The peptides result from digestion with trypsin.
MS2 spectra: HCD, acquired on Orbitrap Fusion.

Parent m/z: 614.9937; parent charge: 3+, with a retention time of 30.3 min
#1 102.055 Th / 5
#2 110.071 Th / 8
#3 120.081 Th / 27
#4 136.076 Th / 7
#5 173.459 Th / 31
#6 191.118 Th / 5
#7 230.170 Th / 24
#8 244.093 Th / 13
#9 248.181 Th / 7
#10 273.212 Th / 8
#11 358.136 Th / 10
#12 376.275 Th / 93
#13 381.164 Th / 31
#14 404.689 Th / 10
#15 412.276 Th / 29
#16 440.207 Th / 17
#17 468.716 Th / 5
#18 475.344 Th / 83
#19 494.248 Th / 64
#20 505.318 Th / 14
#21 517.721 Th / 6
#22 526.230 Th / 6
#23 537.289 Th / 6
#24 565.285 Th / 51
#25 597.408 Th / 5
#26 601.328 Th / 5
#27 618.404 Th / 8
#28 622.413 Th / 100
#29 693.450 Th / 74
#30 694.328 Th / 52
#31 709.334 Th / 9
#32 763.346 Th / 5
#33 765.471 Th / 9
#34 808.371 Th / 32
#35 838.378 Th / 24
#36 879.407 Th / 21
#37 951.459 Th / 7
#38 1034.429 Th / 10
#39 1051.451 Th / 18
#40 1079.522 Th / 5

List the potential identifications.
[+229.1629]-C[+47.9847]LAENAGDVAFVK[+229.1629]
Reliability: 90%

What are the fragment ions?
imm. E 102.055; imm. F 120.081; intact tag 230.170; int EN 244.093; int NAGD 358.136; y_1 376.275; b_1 381.164; y_2 475.344; b_2 494.248; a_3 537.289; b_3 565.285; y_3 622.413; y_4 693.450; b_4 694.328; b_5 808.371; b_6 879.407; b_8-NH3 1034.429; b_8 1051.451

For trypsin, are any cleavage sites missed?
No missed cleavages.

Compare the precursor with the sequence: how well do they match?
m/z (calc) = 614.9939; error = -0.3 ppm.

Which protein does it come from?
Lactotransferrin (LTF, P02788), residues 553 to 565.

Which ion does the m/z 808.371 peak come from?
The ion b_5 accounts for m/z 808.371: the first 5 residues (CLAEN), charge 1+.